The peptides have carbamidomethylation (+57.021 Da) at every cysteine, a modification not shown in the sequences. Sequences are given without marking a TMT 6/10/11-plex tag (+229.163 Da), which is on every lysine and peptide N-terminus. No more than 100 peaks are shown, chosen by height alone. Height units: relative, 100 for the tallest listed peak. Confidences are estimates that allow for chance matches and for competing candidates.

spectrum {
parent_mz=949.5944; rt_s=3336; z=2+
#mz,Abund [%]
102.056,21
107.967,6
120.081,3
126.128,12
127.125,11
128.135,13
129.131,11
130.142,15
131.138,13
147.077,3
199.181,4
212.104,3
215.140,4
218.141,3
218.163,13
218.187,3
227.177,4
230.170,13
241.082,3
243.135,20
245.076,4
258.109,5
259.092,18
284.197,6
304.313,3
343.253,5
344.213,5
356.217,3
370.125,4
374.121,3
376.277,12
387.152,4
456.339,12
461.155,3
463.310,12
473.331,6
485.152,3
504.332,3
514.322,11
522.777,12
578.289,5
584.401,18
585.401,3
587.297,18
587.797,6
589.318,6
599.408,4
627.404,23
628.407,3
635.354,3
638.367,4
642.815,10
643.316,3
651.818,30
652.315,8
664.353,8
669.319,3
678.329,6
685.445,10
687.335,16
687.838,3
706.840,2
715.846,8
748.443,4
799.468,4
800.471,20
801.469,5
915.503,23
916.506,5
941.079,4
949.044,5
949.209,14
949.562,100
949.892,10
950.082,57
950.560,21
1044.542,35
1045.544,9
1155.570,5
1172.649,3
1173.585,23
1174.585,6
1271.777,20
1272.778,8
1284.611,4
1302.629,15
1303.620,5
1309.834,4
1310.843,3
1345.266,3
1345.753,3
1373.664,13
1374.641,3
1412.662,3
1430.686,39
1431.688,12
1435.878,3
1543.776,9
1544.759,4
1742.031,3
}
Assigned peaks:
* 376.277 = y1 +K
* 463.310 = y2 +S
* 635.354 = y4 +GD
* 748.443 = y5 +L
* 1271.777 = y10
* 344.213 = b1 +N
* 514.322 = b3 +LG
* 627.404 = b4 +I
* 1435.878 = b12
* 599.408 = a4
* 941.079 = p-NH3^2
* 230.170 = cleaved tag
* 126.128 = tag reporter
* 127.125 = tag reporter
* 128.135 = tag reporter
* 129.131 = tag reporter
* 130.142 = tag reporter
* 131.138 = tag reporter
* 628.407 = b4 M+1
* 1272.778 = y10 M+1
Rank 1: NLGIPILTVLGDSK
Probability: 0.90
Not ruled out: -
Molecular formula: C81[13C]8H154N18[15N]2O24
Calculated mass: 1897.1654 Da
Precursor mass error: +4.7 ppm
Explained intensity: 20%
Bonds covered: 7 of 13
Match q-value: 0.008
Source protein: Cytoskeleton-associated protein 5 (Ckap5, A0A8I6ALB1)
Protein positions: 941-954
Organism: Rattus norvegicus
Precursor neutral mass: 1897.174 Da
Stretches of unproven order: L2-G3, P5-V9, G11-D12

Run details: This sample is of Rattus norvegicus origin. The study asks how gonadotropin-releasing hormone (GnRH) stimulation changes protein abundance and protein phosphorylation in the rat adenohypophysis, in relation to FSH synthesis and secretion. Male rats received a GnRH analog (gonadorelin) or served as negative controls, three pooled replicates per group. Samples were TMT-labelled, combined, fractionated by high-pH HPLC and analysed for the proteome and an IMAC-enriched phosphoproteome. Sample conditions: material: adenohypophysis; multiplexed conditions: negative control and GnRH (gonadorelin) treated. Peptides were generated by digestion with trypsin. MS/MS on Q Exactive HF, fragmentation by HCD.